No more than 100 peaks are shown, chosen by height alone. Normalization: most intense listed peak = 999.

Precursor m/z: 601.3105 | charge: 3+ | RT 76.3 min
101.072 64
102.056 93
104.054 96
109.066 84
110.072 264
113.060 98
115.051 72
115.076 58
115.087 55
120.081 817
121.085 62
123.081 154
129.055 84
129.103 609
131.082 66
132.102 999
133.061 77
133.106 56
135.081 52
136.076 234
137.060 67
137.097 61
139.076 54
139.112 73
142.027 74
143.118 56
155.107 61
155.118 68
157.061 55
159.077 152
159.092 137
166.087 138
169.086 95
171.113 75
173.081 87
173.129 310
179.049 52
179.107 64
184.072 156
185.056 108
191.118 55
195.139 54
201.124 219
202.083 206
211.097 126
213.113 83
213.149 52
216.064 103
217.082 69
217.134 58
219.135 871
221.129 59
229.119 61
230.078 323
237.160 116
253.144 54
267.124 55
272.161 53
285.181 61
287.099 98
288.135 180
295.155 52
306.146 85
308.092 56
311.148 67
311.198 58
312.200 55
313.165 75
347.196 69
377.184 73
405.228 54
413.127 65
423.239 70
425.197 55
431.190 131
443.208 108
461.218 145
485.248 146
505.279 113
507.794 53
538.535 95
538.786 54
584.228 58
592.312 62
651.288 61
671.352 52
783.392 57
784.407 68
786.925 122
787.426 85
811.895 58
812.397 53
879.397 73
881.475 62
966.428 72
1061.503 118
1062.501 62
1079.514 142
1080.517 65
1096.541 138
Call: NDGLNHLDSLKGTFASL
Certainty: 99%
Theoretical neutral mass: 1800.9006 Da | Mass error: +5.0 ppm | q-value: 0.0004 | Residues the ladder does not order: N1-D2, L4-H6, L7-D8, K11-A15
Assignments:
132.102  y(1)
219.135  y(2)
120.081  immonium F
230.078  b(2)
110.072  immonium H
201.124  y(2)-H2O
202.083  a(2)
288.135  internal GTF-H2O
1079.514  b(10)
786.925  y(15)^2
1061.503  b(10)-H2O
287.099  b(3)
306.146  internal GTF
787.426  y(15)^2+i
879.397  b(8)
377.184  internal GTFA
966.428  b(9)
1080.517  b(10)+i
1062.501  b(10)-H2O+i
121.085  immonium F+i
651.288  b(6)
783.392  b(15)-H2O^2
133.106  y(1)+i
272.161  y(3)-H2O

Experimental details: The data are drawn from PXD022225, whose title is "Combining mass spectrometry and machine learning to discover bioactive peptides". The sample material stems from Mus musculus. Heat-stabilized tissue extracted with 0.5% acetic acid or 6 M urea, 10 kDa MWCO filtration, C8 StageTips, no reduction/alkylation; nano-LC C18 160 min gradient on Q Exactive/QE HF, top6 HCD DDA. Sample details: material: brain; strain: C57BL/KS; genotype: Lepr db/+; health: lean control; time: age 15 weeks. Protease digestion: not performed. For these spectra the fragmentation method was HCD.